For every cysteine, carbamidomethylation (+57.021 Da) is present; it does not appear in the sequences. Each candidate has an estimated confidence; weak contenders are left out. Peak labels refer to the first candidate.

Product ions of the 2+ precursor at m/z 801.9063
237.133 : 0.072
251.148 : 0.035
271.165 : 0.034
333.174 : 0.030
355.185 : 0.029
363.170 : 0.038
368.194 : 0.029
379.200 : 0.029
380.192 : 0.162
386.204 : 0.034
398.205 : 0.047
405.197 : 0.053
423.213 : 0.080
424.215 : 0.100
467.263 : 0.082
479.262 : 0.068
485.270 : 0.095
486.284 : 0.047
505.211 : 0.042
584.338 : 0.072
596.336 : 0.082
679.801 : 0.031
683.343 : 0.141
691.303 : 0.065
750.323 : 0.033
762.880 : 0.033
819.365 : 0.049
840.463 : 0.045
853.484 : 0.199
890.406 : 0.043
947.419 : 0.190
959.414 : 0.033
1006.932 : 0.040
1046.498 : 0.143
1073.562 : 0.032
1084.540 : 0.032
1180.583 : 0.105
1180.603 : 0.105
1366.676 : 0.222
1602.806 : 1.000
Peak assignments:
y(9)	853.484
y(12)	1180.603
y(13)	1366.676
b(2)	237.133
b(3)	423.213
b(6)	750.323
b(3)-H2O	405.197
p	1602.806
int PAAAAP	479.262
Sequences that fit:
- HVWPDDPAAAAPVTR, 0.60

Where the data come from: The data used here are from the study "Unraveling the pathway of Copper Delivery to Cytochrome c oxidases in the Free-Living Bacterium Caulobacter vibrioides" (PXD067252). Source organism: Caulobacter vibrioides NA1000. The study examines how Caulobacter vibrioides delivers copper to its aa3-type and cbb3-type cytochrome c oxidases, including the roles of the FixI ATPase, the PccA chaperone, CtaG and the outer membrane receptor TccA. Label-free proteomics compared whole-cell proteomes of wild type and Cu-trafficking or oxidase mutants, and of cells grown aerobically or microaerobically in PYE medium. Sample details: strain: NA1000; material: whole cells. The protease here was trypsin. The mass spectrometer used for acquisition was timsTOF Pro.